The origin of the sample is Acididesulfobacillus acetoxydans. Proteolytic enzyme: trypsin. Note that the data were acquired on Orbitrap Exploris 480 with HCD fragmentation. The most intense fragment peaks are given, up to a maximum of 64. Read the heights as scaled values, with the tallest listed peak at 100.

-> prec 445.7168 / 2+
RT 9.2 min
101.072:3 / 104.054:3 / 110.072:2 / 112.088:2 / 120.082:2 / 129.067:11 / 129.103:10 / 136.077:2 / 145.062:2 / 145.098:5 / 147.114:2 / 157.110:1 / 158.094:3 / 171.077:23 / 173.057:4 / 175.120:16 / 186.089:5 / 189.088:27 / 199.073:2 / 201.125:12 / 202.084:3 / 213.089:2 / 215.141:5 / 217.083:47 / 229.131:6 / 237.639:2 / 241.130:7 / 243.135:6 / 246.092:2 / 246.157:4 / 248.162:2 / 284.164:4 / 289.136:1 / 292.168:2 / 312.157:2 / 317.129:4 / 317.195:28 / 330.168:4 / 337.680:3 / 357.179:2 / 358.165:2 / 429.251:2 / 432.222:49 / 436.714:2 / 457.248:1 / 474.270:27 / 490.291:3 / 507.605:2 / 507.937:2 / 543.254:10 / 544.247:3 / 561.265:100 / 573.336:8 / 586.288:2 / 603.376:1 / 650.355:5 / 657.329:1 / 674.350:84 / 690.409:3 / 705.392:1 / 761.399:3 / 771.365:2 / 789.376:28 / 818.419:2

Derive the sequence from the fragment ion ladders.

The uncharged mass of the precursor at m/z 445.7168 (2+) is 889.419 Da.

Start at 19.018 (water plus a proton) and follow the y series from the C-terminus:
y1 175.120: +156.102 = R
y2 246.157: +71.037 = A
y3 317.195: +71.038 = A
y4 432.222: +115.027 = D
y5 561.265: +129.043 = E
y6 674.350: +113.085 = L/I
y7 789.376: +115.026 = D
Last y ion to whole peptide (MH+): 101.05 = T

The b series is read from the N-terminus and starts from a proton (1.007):
b2 217.083: +216.076 = a gap consistent with C + L/I, or D + T, or E + S
b3 330.168: +113.085 = L/I

For the matched peptide, TDIEDAAR, the calculated mass is 889.414 Da. Caveat: nothing in these steps tells L from I.

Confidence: high, 99%
Fragment assignments: y1 at 175.120 | y2 at 246.157 | y3 at 317.195 | y4 at 432.222 | y5 at 561.265 | y6 at 674.350 | y6(2+) at 337.680 | y7 at 789.376 | b2 at 217.083 | b3 at 330.168 | y1-H2O at 157.110 | y1-NH3 at 158.094 | y2-NH3 at 229.131 | y5-H2O at 543.254 | y6-NH3 at 657.329 | y7-H2O at 771.365 | b2-H2O at 199.073 | b3-H2O at 312.157 | a2 at 189.088 | p-H2O(2+) at 436.714 | int IE-CO at 215.141 | int IE at 243.135 | int DIE at 358.165 | Imm-R-NH3 at 112.088
Probable second peptide in the scan: AGGMVPTTR (2+), giving b2 at 129.067 | b3 at 186.089 | b4 at 317.129 | y4 at 474.270 | y5 at 573.336 | y7 at 761.399 | y8 at 818.419